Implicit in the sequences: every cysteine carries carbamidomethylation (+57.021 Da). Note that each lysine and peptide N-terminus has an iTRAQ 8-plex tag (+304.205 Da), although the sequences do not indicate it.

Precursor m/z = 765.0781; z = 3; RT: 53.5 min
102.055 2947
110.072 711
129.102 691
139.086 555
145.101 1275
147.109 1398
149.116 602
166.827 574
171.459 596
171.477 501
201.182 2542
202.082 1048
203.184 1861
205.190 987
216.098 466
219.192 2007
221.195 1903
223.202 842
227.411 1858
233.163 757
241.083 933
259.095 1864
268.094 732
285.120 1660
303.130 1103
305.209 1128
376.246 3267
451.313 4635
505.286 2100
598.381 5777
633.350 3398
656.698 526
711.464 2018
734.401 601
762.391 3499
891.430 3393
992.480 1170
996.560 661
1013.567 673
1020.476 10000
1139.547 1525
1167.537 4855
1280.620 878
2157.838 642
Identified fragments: y1 +K (451.313); y2 +F (598.381); y3 +L (711.464); b1 +A (376.246); b2 +E (505.286); b3 +Q (633.350); b4 +E (762.391); b5 +E (891.430); b6 +E (1020.476); b7 +F (1167.537); b8 +I (1280.620); y6-NH3 (996.560); a6 (992.480); a7 (1139.547); internal-SN (202.082); internal-NT (216.098); imm E (102.055); tag ion (305.209)
Possible peptides:
#1 AEQEEEFISNTLFK	99%
PTMs: only the fixed ones; Theoretical neutral mass: 2292.2099 Da; Share of listed intensity explained: 65%; Cleavages seen: 11 of 13; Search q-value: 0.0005; Precursor neutral mass: 2292.212 Da; Order not shown by the fragments: S9-T11

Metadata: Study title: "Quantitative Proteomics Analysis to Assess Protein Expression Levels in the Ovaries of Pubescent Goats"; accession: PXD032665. The sample material stems from Capra hircus. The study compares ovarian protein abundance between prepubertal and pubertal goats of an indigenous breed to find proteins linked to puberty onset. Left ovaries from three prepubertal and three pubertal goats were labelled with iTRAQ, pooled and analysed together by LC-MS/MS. The enzyme used for digestion was trypsin. Source instrument: Q Exactive HF.